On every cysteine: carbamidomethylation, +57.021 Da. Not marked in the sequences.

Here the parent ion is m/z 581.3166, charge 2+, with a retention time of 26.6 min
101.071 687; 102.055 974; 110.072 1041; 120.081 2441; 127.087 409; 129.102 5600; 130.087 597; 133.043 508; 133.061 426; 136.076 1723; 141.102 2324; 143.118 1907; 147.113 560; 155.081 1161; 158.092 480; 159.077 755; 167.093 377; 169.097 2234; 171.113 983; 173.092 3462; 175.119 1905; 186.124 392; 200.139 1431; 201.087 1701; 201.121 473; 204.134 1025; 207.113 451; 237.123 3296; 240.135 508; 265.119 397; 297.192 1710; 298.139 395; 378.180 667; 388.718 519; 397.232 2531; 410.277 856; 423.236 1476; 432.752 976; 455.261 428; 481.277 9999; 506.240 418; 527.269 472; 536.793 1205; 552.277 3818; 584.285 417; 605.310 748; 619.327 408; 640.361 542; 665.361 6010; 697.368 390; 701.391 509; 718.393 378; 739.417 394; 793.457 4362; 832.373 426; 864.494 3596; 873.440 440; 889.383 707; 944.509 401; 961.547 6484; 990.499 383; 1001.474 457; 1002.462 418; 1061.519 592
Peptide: AEPAKIETFR, probability 99%
Calculated monoisotopic mass: 1160.6190 Da
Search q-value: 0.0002
Stretches of unproven order: A1-E2, T8-F9
Peak assignments: y1 175.119, y3 423.236, y4 552.277, y5 665.361, y6 793.457, y6 2+ 397.232, y7 864.494, y7 2+ 432.752, y8 961.547, y8 2+ 481.277, b2 201.087, b3 298.139, y1-NH3 158.092, y6-NH3 2+ 388.718, y9-H2O 2+ 536.793, b5-H2O 2+ 240.135, a2 173.092, int(PA-CO) 141.102, int(PA) 169.097, int(AK) 200.139, int(PAK) 297.192, int(PAKI) 410.277, imm(E) 102.055, imm(F) 120.081

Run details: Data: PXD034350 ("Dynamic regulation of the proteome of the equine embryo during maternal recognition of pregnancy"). The sample under study is from Equus caballus. Experimental condition: material: embryo (conceptus). Proteolytic enzyme: trypsin. Mass spectrometer Q Exactive HF, fragmentation HCD.